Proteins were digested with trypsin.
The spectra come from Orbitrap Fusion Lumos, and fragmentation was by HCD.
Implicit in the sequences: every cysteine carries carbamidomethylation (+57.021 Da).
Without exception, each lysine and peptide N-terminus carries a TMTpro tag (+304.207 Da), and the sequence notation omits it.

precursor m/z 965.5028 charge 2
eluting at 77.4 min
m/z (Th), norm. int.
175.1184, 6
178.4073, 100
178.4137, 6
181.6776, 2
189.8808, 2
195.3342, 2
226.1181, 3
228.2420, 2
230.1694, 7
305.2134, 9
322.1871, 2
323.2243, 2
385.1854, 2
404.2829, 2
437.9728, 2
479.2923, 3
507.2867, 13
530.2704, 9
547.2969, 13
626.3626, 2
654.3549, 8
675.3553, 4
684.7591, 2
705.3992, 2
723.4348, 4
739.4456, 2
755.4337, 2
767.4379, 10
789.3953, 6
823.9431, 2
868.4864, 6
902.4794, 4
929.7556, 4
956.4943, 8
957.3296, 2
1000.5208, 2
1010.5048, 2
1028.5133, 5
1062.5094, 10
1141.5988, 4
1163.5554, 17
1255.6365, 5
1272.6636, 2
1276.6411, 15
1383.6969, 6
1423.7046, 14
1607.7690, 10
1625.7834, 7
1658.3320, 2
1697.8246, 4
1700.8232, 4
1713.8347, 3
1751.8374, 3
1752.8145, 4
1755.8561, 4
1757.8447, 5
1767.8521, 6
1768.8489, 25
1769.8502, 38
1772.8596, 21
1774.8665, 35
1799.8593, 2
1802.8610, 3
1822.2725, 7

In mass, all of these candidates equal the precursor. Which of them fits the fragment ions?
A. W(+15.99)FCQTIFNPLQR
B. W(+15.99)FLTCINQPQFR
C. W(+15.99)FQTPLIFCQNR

Result: B, W(+15.99)FLTCINQPQFR.

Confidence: 90%
Peak labels:
* 175.12 = y1
* 305.21 = tag ion
* 322.19 = y2
* 479.29 = a1
* 507.29 = b1
* 530.27 = y4-NH3
* 547.30 = y4
* 626.36 = a2
* 654.35 = b2
* 675.36 = y5
* 739.45 = a3
* 767.44 = b3
* 789.40 = y6
* 868.49 = b4
* 902.48 = y7
* 956.49 = precursor-H2O++
* 1000.52 = a5
* 1010.50 = b5-H2O
* 1028.51 = b5
* 1062.51 = y8
* 1141.60 = b6
* 1163.56 = y9
* 1255.64 = b7
* 1276.64 = y10
* 1383.70 = b8
* 1423.70 = y11